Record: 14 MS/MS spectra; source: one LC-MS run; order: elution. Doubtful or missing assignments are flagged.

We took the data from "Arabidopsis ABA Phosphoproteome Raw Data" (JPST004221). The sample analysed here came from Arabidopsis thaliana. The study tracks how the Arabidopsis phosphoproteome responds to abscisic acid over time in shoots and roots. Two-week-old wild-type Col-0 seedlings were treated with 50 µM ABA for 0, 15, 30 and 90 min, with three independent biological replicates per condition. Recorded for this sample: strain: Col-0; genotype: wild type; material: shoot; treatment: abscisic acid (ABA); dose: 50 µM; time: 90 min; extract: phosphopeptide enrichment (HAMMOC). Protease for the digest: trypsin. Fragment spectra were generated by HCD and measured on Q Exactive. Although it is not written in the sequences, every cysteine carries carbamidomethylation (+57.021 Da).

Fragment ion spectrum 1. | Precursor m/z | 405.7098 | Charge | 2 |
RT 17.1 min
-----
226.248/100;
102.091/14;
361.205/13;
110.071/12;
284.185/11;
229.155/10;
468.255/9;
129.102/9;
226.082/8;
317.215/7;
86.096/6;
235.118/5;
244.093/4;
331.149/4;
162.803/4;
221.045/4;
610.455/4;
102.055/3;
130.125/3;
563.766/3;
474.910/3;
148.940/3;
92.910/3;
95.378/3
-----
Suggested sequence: not identified

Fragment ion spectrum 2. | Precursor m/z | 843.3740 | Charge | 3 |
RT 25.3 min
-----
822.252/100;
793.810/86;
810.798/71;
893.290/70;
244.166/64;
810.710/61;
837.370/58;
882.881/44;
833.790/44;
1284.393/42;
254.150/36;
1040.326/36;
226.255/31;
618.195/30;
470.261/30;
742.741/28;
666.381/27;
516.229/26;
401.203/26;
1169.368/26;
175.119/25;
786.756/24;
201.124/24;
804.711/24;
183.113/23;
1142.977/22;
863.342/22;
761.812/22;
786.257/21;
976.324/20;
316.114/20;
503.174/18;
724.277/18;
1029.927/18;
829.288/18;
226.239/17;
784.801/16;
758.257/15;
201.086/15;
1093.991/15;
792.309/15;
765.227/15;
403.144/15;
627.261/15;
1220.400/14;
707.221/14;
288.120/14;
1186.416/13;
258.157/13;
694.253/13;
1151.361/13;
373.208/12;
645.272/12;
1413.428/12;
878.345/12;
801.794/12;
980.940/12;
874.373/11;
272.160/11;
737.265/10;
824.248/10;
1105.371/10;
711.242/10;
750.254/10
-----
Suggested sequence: ESSSSSHSQHGEDRVAT[Phospho]PVPEPK, 0.15; ESSS[Phospho]SSHSQHGEDRVATPVPEPK, 0.10; ESS[Phospho]SSSHSQHGEDRVATPVPEPK, 0.10; ESSSS[Phospho]SHSQHGEDRVATPVPEPK, 0.10
The peaks do not settle the modification site.
Identified fragments for the leading candidate:
y2	244.166
y3	373.208
y4	470.261
y6	666.381
b19++	1029.927
b21++	1142.977
b17-H3PO4++	882.881
b19-H3PO4++	980.940
b21-H3PO4++	1093.991
p-H3PO4+++	810.710
p-H2O+++	837.370

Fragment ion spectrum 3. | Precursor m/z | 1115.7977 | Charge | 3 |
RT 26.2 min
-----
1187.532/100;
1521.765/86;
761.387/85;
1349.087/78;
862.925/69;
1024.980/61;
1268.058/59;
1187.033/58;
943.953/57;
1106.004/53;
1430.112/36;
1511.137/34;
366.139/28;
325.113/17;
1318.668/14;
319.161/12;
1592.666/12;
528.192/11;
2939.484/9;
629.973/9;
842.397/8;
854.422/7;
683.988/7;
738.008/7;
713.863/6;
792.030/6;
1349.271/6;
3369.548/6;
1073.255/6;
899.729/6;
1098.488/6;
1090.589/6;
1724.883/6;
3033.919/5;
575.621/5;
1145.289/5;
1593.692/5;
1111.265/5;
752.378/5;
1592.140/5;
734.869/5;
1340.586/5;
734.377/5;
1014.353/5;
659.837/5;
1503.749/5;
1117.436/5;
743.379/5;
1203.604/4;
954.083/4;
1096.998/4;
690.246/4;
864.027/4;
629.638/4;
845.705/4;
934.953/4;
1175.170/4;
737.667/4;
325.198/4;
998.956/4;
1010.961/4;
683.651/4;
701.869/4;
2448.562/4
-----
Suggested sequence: unidentified

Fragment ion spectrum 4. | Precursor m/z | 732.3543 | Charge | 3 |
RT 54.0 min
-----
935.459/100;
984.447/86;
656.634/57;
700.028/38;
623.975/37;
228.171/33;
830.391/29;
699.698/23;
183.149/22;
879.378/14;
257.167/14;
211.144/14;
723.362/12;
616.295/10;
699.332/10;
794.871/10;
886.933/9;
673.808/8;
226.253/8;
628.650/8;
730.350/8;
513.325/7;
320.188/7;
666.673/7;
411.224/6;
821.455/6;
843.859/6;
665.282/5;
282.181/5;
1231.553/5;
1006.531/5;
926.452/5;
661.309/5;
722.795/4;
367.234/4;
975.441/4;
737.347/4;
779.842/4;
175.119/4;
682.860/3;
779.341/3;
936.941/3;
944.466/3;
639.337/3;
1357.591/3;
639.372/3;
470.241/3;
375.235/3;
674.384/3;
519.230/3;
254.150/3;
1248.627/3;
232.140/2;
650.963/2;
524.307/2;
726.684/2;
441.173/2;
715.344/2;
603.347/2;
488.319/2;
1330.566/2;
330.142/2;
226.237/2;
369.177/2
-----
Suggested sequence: unknown

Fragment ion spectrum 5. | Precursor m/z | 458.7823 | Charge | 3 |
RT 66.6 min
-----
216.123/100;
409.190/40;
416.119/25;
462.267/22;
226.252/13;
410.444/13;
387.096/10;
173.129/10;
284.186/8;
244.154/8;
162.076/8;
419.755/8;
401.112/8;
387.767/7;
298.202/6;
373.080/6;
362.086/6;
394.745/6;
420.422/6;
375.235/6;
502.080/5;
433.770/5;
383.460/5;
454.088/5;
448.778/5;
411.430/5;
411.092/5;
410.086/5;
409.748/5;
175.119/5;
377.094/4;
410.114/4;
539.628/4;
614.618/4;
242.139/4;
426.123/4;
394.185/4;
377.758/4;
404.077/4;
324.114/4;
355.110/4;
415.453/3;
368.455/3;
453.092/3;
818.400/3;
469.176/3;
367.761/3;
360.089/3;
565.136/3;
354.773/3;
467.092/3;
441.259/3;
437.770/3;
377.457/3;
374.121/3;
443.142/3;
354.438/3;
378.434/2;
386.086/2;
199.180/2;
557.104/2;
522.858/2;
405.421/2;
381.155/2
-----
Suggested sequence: unidentified

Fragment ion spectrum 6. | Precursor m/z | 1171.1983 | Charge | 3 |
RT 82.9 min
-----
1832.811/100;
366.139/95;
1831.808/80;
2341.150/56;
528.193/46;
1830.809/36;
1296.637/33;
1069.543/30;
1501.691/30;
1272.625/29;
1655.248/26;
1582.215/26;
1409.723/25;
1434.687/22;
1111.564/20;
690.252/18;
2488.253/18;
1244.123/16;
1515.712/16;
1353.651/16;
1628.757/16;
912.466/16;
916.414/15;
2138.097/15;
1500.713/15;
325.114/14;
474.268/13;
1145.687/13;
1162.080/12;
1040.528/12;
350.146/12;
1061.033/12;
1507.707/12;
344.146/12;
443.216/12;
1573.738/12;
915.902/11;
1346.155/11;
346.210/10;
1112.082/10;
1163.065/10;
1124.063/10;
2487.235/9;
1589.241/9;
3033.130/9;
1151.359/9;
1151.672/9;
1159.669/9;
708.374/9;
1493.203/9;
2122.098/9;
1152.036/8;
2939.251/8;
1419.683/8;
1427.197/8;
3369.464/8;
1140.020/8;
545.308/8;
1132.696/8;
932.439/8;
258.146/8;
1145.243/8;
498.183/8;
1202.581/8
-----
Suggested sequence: unassigned

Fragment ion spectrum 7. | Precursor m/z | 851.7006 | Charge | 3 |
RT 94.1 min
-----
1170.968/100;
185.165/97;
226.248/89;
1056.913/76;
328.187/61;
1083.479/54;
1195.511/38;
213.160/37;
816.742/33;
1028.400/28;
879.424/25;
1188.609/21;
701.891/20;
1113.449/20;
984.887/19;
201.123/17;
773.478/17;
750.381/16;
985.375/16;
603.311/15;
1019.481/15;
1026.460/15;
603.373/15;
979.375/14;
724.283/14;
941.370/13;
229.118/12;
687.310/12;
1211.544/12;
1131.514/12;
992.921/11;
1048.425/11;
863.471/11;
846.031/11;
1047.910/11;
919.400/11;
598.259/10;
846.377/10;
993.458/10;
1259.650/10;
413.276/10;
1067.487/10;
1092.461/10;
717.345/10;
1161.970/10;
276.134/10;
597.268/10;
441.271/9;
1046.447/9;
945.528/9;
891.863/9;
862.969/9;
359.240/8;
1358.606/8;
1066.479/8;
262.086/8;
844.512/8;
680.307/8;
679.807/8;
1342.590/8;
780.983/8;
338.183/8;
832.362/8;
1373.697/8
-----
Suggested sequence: VM[Oxidation]HAYVDSFEFQGM[Oxidation]EFDEAIR, 0.90
Identified fragments:
y3	359.240
y5	603.311
y6	750.381
y7	879.424
y8	1026.460
y9	1083.479
y10	1211.544
y11	1358.606
y11++	679.807
b6	717.345
b7	832.362
b8	919.400
b10	1195.511
b10++	598.259
b11	1342.590
y9-CH4SO	1019.481
y10-H2O++	597.268
b10-CH4SO	1131.514
p-NH3+++	846.031
y11++ 13C	680.307

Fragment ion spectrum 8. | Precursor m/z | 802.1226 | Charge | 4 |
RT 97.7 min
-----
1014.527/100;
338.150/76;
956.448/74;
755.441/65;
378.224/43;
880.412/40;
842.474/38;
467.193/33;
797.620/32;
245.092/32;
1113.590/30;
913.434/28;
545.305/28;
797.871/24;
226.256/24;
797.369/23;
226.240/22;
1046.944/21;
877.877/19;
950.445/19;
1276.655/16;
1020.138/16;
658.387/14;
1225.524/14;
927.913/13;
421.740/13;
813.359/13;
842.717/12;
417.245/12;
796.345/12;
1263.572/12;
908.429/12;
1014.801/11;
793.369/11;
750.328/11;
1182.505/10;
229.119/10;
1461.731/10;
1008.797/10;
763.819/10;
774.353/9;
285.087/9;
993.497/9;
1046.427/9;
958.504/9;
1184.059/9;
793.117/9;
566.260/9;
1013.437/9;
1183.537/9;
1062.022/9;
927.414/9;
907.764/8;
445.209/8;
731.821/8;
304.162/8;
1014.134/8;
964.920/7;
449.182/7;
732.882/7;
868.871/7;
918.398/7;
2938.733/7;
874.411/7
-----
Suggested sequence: no peptide assigned

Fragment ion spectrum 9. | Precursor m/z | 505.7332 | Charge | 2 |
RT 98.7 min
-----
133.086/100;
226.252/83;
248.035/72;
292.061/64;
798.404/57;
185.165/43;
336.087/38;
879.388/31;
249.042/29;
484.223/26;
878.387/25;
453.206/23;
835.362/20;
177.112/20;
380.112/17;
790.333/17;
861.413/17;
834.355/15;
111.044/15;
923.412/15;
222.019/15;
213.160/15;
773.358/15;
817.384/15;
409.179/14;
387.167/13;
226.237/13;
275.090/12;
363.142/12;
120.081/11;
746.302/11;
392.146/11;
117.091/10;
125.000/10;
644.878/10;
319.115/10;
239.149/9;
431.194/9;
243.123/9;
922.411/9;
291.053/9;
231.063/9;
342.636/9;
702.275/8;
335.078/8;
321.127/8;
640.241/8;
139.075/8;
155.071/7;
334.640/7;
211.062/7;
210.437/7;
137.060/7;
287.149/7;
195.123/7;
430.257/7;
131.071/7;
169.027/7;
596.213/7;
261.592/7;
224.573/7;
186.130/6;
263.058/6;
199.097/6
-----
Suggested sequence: none found

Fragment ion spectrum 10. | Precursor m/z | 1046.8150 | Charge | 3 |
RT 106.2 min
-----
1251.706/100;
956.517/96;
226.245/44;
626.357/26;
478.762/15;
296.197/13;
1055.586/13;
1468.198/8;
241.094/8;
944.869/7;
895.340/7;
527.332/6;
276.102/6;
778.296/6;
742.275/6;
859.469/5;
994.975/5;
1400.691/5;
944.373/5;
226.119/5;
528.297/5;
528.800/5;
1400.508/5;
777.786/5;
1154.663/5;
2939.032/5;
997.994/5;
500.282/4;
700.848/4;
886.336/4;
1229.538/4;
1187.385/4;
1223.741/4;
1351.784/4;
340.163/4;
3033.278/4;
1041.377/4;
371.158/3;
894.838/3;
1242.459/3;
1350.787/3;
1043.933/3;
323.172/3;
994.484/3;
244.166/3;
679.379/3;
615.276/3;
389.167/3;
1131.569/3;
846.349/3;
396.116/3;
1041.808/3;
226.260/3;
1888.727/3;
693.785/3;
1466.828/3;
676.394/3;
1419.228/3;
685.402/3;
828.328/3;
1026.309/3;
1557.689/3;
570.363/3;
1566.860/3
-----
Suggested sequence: unassigned

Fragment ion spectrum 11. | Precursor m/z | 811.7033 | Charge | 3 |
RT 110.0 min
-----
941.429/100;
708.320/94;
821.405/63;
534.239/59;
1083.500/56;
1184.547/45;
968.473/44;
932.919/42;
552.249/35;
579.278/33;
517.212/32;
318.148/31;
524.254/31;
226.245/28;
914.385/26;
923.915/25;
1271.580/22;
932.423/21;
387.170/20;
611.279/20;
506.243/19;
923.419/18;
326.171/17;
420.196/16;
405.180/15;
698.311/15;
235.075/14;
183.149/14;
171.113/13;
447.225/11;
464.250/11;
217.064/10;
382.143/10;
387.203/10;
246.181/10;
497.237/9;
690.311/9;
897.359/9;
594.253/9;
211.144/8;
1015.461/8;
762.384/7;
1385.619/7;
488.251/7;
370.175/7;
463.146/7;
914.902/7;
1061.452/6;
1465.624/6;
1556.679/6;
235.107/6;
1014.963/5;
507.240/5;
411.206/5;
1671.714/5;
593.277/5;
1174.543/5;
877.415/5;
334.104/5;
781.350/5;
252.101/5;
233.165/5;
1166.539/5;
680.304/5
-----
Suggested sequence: unassigned

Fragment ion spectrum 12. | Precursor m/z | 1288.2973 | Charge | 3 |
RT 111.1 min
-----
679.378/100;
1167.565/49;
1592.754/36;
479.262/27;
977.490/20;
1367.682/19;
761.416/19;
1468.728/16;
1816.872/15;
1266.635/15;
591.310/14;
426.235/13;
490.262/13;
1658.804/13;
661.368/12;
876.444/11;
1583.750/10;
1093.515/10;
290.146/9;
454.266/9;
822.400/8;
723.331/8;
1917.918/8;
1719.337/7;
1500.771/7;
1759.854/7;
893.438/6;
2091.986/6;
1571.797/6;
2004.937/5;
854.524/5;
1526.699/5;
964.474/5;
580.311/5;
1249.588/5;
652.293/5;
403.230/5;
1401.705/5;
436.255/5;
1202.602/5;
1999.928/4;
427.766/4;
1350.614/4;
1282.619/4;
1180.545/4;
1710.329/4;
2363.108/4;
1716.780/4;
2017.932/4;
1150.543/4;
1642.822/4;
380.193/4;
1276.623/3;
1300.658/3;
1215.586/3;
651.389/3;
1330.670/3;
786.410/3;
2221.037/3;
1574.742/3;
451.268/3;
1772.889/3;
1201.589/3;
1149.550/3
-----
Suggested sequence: no peptide assigned

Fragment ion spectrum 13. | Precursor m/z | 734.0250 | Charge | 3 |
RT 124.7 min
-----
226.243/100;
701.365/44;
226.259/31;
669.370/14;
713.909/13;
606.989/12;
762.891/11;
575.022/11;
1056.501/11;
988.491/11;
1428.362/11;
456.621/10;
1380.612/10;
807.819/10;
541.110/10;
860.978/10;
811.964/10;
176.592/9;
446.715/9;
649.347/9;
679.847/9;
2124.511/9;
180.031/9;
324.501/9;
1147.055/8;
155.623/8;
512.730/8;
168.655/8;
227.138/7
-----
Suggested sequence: unknown

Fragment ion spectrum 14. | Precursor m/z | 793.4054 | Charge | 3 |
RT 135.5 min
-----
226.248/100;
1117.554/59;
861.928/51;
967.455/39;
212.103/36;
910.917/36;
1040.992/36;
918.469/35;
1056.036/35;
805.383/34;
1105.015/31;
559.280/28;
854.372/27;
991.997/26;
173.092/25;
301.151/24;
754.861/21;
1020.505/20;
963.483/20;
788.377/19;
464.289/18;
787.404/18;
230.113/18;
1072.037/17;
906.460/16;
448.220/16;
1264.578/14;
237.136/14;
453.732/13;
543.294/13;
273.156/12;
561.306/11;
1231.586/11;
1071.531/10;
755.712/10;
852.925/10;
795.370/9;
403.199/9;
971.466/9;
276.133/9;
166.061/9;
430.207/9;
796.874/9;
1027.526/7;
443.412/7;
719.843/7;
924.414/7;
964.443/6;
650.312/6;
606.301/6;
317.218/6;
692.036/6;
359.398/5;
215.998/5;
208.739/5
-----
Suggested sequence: unknown